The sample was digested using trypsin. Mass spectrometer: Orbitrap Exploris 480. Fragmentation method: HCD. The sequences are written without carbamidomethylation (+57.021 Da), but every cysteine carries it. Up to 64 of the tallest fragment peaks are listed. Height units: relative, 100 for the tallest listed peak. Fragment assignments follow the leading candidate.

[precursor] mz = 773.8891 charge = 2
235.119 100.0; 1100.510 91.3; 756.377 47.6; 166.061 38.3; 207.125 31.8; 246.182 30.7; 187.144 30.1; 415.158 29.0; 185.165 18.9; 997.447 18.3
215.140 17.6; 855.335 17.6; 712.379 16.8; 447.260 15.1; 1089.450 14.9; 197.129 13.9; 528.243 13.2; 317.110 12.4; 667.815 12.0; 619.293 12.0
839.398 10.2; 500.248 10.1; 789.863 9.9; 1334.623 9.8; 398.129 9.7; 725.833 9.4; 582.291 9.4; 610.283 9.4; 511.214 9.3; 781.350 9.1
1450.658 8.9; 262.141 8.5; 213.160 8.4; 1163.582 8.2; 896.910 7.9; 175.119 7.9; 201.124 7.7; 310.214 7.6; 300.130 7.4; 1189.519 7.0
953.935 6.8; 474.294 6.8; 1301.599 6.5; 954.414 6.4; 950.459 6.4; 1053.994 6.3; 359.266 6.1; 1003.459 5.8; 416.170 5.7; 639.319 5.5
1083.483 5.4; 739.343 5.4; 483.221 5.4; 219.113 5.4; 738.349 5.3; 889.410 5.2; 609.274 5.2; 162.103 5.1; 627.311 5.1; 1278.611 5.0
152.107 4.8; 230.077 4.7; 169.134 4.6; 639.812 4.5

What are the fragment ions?
246.182 -> y2; 639.319 -> y5; 889.410 -> y7; 1003.459 -> y8; 1100.510 -> y9; 619.293 -> y10^2; 1334.623 -> y11; 667.815 -> y11^2; 213.160 -> b2; 310.214 -> b3; 1301.599 -> b11; 1083.483 -> y9-NH3; 610.283 -> y10-H2O^2; 185.165 -> a2

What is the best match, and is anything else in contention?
{"LVPHPNSYFMDVK": "near certain"}

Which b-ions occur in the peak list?
b2, b3 and b11.

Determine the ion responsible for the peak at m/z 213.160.
It is b2 at m/z 213.160: the first 2 residues (LV), charge 1+.